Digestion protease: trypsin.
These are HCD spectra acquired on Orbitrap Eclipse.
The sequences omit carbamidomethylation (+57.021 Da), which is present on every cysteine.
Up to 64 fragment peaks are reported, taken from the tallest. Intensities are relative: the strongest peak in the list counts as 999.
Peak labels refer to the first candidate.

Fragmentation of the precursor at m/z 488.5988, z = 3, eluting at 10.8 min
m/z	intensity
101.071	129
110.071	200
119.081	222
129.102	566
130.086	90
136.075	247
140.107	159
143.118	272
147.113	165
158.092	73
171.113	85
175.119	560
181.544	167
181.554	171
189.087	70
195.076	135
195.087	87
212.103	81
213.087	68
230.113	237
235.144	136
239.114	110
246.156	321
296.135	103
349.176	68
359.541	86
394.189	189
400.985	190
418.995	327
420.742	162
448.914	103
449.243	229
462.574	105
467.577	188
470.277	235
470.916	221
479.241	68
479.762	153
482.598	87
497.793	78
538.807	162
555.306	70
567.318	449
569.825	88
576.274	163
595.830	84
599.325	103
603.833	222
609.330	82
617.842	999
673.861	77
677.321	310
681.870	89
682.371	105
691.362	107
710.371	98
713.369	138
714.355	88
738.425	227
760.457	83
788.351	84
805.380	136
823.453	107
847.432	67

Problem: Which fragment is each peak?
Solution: 175.119 -> y1 +R; 420.742 -> y7++; 470.277 -> y8++ +V; 538.807 -> y9++ +H; 567.318 -> y10++ +G; 617.842 -> y11++ +T; 681.870 -> y12++ +Q; 230.113 -> b2 +TQ; 158.092 -> y1-NH3; 710.371 -> y6-NH3; 823.453 -> y7-NH3; 609.330 -> y11-NH3++; 212.103 -> b2-H2O; 213.087 -> b2-NH3; 482.598 -> precursor-H2O+++; 296.135 -> internal-TGH; 101.071 -> Q immonium; 110.071 -> H immonium; 682.371 -> y12++ isotope

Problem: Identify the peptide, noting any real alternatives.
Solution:
#1 TQTGHVLGNPQRR	99%

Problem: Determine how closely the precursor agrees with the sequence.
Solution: With a calculated m/z of 488.5990, the error comes to -0.5 ppm.